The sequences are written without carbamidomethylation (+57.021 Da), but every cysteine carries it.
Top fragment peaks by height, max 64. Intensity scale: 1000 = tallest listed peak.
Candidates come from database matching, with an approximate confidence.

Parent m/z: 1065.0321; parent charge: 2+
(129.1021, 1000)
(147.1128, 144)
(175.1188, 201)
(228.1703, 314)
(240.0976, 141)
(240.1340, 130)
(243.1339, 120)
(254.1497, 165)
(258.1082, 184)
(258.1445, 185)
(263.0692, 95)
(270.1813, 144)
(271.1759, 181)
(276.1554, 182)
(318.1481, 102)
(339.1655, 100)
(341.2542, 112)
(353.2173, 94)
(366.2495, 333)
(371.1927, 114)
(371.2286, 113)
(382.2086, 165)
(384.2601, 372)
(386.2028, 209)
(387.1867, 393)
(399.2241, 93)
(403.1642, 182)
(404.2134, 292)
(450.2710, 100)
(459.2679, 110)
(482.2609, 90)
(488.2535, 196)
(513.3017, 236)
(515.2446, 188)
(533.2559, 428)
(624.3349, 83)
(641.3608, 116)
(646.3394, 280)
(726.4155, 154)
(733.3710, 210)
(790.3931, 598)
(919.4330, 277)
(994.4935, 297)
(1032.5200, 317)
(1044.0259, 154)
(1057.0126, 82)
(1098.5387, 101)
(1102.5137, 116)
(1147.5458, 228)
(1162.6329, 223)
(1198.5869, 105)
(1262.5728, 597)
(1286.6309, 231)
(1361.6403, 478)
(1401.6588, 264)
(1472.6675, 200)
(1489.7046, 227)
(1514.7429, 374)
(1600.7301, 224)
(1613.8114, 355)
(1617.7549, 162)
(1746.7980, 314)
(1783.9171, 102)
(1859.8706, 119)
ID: (+42.01)-VKLEQQVDDLEGSLEQEK
P(correct): 99%
Elemental formula: C90H149N23O36; Intensity explained: 60%; Bonds covered: 17 of 17; Observed mass: 2128.050 Da; Order not fixed by the main ion series: none
Annotated peaks:
- 147.1128: y1
- 276.1554: y2
- 404.2134: y3
- 533.2559: y4
- 646.3394: y5
- 733.3710: y6
- 790.3931: y7
- 919.4330: y8
- 1032.5200: y9
- 1147.5458: y10
- 1262.5728: y11
- 1361.6403: y12
- 1489.7046: y13
- 1617.7549: y14
- 1746.7980: y15
- 1859.8706: y16
- 994.4935: y17^2
- 270.1813: b2
- 129.1021: y1-H2O
- 258.1445: y2-H2O
- 386.2028: y3-H2O
- 387.1867: y3-NH3
- 515.2446: y4-H2O
- 1472.6675: y13-NH3
- 1600.7301: y14-NH3
- 240.0976: int(EQ-H2O)
- 243.1339: int(LE)
- 258.1082: int(EQ)
- 353.2173: int(KLE-H2O)
- 371.1927: int(LEQ)
- 371.2286: int(KLE)

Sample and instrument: In terms of species, the sample is from Homo sapiens. The proteins were cleaved with trypsin. Fragmentation method: HCD.